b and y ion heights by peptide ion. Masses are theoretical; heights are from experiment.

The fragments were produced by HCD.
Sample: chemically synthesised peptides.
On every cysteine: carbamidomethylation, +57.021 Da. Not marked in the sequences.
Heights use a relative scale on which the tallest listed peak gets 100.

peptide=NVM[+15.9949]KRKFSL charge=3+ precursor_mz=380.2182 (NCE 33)
463.268 : 100% [y7(2+)], 132.102 : 45% [y1], 512.802 : 42% [y8(2+)], 219.134 : 35% [y2], 778.493 : 23% [y6], 494.297 : 18% [y4], 389.750 : 16% [y6(2+)], 650.398 : 12% [y5], 214.119 : 10% [b2], 366.202 : 6% [y3],
925.529 : 4% [y7], 325.703 : 3% [y5(2+)]

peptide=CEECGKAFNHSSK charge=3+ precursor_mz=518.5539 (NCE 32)
632.791 : 100% [y11(2+)], 790.384 : 69% [y7], 290.081 : 57% [b2], 568.269 : 52% [y10(2+)], 719.347 : 47% [y6], 697.312 : 43% [y12(2+)], 321.177 : 41% [y3], 572.279 : 16% [y5], 234.145 : 16% [y2], 419.123 : 16% [b3],
488.254 : 15% [y9(2+)], 147.113 : 13% [y1], 459.743 : 11% [y8(2+)], 418.157 : 11% [b7(2+)], 458.236 : 10% [y4]

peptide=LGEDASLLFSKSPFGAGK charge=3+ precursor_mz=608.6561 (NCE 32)
855.938 : 100% [y17(2+)], 827.428 : 30% [y16(2+)], 762.906 : 29% [y15(2+)], 1025.542 : 24% [y10], 705.393 : 22% [y14(2+)], 669.874 : 17% [y13(2+)], 171.113 : 16% [b2], 576.314 : 15% [y6], 878.473 : 15% [y9], 1138.625 : 13% [y11],
663.346 : 12% [y7], 569.816 : 11% [y11(2+)], 626.358 : 10% [y12(2+)], 147.113 : 10% [y1], 204.134 : 9% [y2], 791.441 : 8% [y8], 513.274 : 7% [y10(2+)], 332.193 : 5% [y4], 300.155 : 4% [b3], 686.336 : 3% [b7],
275.171 : 3% [y3], 1251.710 : 3% [y12], 479.261 : 3% [y5], 240.134 : 3% [y5(2+)], 799.420 : 2% [b8], 573.251 : 2% [b6], 581.311 : 2% [b11(2+)], 439.740 : 2% [y9(2+)], 415.182 : 1% [b4], 396.224 : 1% [y8(2+)],
288.661 : 1% [y6(2+)]

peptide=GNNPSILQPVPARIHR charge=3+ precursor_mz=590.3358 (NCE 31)
742.446 : 100% [y13(2+)], 593.862 : 51% [y10(2+)], 473.291 : 32% [y8(2+)], 693.920 : 27% [y12(2+)], 650.404 : 23% [y11(2+)], 537.320 : 13% [y9(2+)], 799.468 : 13% [y14(2+)], 172.072 : 11% [b2], 175.119 : 9% [y1], 286.115 : 4% [b3],
945.574 : 2% [y8], 375.230 : 2% [y6(2+)]

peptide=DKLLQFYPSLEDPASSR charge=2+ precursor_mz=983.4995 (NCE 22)
517.273 : 100% [y5], 1058.511 : 67% [y10], 908.488 : 46% [b7], 1449.726 : 25% [b12], 1221.575 : 21% [y11], 745.424 : 20% [b6], 470.297 : 19% [b4], 1368.643 : 15% [y12], 598.356 : 13% [b5], 925.986 : 13% [y16(2+)],
357.213 : 11% [b3], 1496.702 : 11% [y13], 632.300 : 8% [y6], 244.129 : 6% [b2], 1609.786 : 5% [y14], 961.458 : 5% [y9], 761.342 : 4% [y7], 1334.699 : 3% [b11], 861.938 : 3% [y15(2+)], 175.119 : 2% [y1],
349.183 : 2% [y3], 874.427 : 2% [y8], 1205.656 : 2% [b10], 1005.540 : 2% [b8], 262.151 : 2% [y2], 1722.870 : 2% [y15], 805.396 : 1% [y14(2+)], 1092.572 : 1% [b9], 748.854 : 1% [y13(2+)]